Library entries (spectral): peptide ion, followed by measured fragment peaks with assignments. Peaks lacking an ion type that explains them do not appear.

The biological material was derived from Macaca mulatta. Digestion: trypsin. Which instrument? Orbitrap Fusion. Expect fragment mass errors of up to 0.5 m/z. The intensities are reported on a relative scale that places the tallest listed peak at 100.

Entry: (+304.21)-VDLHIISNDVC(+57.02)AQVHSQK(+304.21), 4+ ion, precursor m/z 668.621
385.3 45 b_4++
441.8 40 b_5++
451.3 22 y_1
498.3 20 b_6++
519.3 90 b_2
520.4 16 b_2 13C
541.9 13 b_7++
631.3 12 y_8++
632.4 37 b_3
633.3 15 b_3 13C
656.5 25 b_9++
680.9 29 y_9++ or y_15+++
706.3 13 b_10++
718.8 100 y_16+++
738.4 13 y_10++
769.4 19 b_4
795.5 23 y_11++
839.0 54 y_12++
895.5 55 y_13++
952.0 16 y_14++
Probability correct: 99%